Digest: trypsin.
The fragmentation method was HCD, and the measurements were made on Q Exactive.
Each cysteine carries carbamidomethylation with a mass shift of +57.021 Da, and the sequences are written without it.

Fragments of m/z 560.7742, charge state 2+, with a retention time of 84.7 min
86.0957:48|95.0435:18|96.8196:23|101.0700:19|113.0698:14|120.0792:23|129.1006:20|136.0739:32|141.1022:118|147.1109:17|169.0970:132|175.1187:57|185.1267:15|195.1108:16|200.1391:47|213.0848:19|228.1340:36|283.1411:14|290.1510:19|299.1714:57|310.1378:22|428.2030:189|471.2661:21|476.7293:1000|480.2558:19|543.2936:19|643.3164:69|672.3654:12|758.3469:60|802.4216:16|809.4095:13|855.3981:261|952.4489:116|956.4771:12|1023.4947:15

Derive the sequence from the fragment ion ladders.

For the precursor at m/z 560.7742 in charge state 2+, the neutral mass is 1119.534 Da.

Here is the y series, read from the C-terminus and starting from water plus a proton (19.018):
y1 175.1187: +156.1009 = R
y ion 480.2558: +305.1371 = an unassigned stretch
y ion 643.3164: +163.0606 = Y
y ion 758.3469: +115.0305 = D
y ion 855.3981: +97.0512 = P
y ion 952.4489: +97.0508 = P
y ion 1023.4947: +71.0458 = A
Going from the last y ion to the whole peptide (MH+): 97.05 = P

Result: PAPPDY{305.1371}R, incomplete where a mass is shown.

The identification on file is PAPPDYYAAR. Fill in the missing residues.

Gap 305.1371 -> YAA (305.138)
Its calculated mass is 1119.535 Da, and the precursor gives 1119.534.

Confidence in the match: 99%
Annotated peaks:
| m/z | ion |
|---|---|
| 136.0739 | immonium Y |
| 141.1022 | a2 |
| 169.0970 | b2 |
| 175.1187 | y1 |
| 195.1108 | internal PP |
| 213.0848 | internal PD |
| 310.1378 | internal PPD |
| 428.2030 | y7^2 |
| 476.7293 | y8^2 |
| 480.2558 | y4 |
| 643.3164 | y5 |
| 758.3469 | y6 |
| 855.3981 | y7 |
| 952.4489 | y8 |
| 1023.4947 | y9 |